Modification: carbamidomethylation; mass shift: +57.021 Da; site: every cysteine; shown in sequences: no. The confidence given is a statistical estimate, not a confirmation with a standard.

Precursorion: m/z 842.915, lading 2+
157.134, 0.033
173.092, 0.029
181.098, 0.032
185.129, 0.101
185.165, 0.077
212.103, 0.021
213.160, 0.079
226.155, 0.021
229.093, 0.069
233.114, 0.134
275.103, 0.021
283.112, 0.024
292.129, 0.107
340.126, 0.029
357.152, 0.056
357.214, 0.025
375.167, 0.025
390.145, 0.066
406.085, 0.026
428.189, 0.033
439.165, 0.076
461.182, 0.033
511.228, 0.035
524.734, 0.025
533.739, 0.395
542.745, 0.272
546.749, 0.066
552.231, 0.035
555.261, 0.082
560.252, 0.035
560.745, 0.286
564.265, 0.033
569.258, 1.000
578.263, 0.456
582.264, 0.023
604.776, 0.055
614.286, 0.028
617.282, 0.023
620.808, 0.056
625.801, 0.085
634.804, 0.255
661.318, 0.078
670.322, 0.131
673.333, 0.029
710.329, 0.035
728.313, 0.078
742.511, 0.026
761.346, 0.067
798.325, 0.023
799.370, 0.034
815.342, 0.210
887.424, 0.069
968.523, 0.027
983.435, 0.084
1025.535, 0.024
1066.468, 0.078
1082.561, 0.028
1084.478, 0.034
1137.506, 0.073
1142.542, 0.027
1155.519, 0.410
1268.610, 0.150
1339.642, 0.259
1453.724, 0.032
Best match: NNQAYHSPATALAIVD
Match probability: 99%
Other candidates: -
Molecular formula: C73H113N21O25
Theoretical neutral mass: 1683.8216 Da
Intensity explained: 74%
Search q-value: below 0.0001
Protein match: Phospholipid-transporting ATPase ABCA3 (Abca3, Q8R420)
Taxon: Mus musculus
Neutral mass: 1683.815 Da
Order taken from the database: Y5-H6, P8-A9, V15-D16
Identified fragments: 569.258 (b11-18^2); 578.263 (b11^2); 1155.519 (b11); 533.739 (b10-18^2); 542.745 (b10^2); 1339.642 (b13); 634.804 (b12^2); 815.342 (b7); 1268.610 (b12); 233.114 (y2); 670.322 (b13^2); 185.129 (int(AL)); 625.801 (b12-18^2); 983.435 (b9); 213.160 (int(IV)); 1066.468 (b10-18); 661.318 (b13-18^2); 728.313 (b6); 185.165 (int(IV-28)); 1137.506 (b11-18); 229.093 (b2); 357.152 (b3); 1084.478 (b10); 157.134 (int(AL-28)); 428.189 (b4); 173.092 (int(AT)); 340.126 (b3-17); 357.214 (int(ATAL)); 798.325 (b7-17)

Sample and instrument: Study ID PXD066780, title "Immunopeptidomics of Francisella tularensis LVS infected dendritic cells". The analysis was done without digesting the sample with a protease. Measured on Q Exactive.